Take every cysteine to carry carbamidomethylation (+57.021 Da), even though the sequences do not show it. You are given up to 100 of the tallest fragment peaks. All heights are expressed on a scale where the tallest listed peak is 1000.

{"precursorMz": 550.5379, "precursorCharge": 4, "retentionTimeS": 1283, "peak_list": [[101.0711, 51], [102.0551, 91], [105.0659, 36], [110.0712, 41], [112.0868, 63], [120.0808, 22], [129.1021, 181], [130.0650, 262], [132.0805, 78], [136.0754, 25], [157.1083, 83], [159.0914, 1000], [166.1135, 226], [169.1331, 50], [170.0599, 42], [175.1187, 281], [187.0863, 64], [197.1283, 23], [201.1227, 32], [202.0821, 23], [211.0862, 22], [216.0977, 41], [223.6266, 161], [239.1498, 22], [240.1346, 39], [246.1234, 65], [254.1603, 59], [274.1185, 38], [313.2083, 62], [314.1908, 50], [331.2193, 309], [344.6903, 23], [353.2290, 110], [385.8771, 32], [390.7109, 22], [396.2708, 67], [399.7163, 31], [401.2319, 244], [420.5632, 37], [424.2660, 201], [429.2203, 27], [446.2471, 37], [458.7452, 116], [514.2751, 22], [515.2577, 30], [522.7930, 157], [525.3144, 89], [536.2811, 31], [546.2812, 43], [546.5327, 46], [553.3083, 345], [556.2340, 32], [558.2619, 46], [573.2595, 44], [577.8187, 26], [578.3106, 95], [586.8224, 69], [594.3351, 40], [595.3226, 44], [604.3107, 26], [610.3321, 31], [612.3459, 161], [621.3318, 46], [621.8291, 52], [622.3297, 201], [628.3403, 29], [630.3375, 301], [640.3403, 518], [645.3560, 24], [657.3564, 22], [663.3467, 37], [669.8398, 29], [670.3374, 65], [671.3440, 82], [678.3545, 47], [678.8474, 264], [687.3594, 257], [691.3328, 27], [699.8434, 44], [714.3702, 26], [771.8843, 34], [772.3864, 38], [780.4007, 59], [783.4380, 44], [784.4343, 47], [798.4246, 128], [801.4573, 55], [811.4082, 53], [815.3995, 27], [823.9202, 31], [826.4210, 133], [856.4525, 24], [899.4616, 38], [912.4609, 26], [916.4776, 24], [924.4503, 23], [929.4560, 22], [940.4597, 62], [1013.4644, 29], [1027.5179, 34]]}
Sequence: RPVAESWNSQKDILEDRR
Estimated confidence: high, 99%
Next best: none close
PTMs: none
Calculated monoisotopic mass: 2198.1192 Da
Precursor mass error: +1.5 ppm
Bond coverage: 15 of 17
Order not shown by the fragments: R1-P2, L14-E15
Identified fragments:
101.0711 → imm Q
102.0551 → imm E
112.0868 → imm R-NH3
157.1083 → y(1)-H2O
159.0914 → imm W
166.1135 → y(2)^2
169.1331 → internal-PV-CO
175.1187 → y(1)
197.1283 → internal-PV
202.0821 → internal-NS
216.0977 → internal-SQ
223.6266 → y(3)^2
246.1234 → internal-SW-CO
254.1603 → b(2)
274.1185 → internal-SW
313.2083 → y(2)-H2O
314.1908 → y(2)-NH3
331.2193 → y(2)
344.6903 → y(5)^2
353.2290 → b(3)
396.2708 → a(4)
401.2319 → y(6)^2
420.5632 → y(10)^3
424.2660 → b(4)
429.2203 → y(3)-NH3
446.2471 → y(3)
458.7452 → y(7)^2
514.2751 → y(8)-NH3^2
522.7930 → y(8)^2
525.3144 → a(5)
536.2811 → b(5)-NH3
546.2812 → precursor-NH3^4
546.5327 → precursor-NH3^4 iso1
553.3083 → b(5)
558.2619 → y(4)-NH3
577.8187 → y(9)-H2O^2
578.3106 → y(9)-NH3^2
586.8224 → y(9)^2
612.3459 → a(6)
621.3318 → y(10)-H2O^2
621.8291 → y(10)-NH3^2
622.3297 → b(6)-H2O
630.3375 → y(10)^2
640.3403 → b(6)
671.3440 → y(5)-NH3
678.3545 → y(11)-H2O^2
678.8474 → y(11)-NH3^2
687.3594 → y(11)^2
691.3328 → b(12)-NH3^2
699.8434 → b(12)^2
771.8843 → y(12)-NH3^2
772.3864 → y(12)-NH3^2 iso1
780.4007 → y(12)^2
784.4343 → y(6)-NH3
798.4246 → a(7)
801.4573 → y(6)
815.3995 → y(13)-NH3^2
823.9202 → y(13)^2
826.4210 → b(7)
899.4616 → y(7)-NH3
912.4609 → a(8)
916.4776 → y(7)
940.4597 → b(8)

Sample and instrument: The sample was taken from Homo sapiens. Experimental condition: strain: EBV-transformed B-lymphoblastoid cell line; material: cells; medium: RPMI with 10% fetal calf serum; extract: HLA-DQ bound peptides, anti-DQ affinity purification and acid elution; method: nano-LC C18, Q Exactive data-dependent acquisition, positive mode. Spectra were acquired by HCD fragmentation.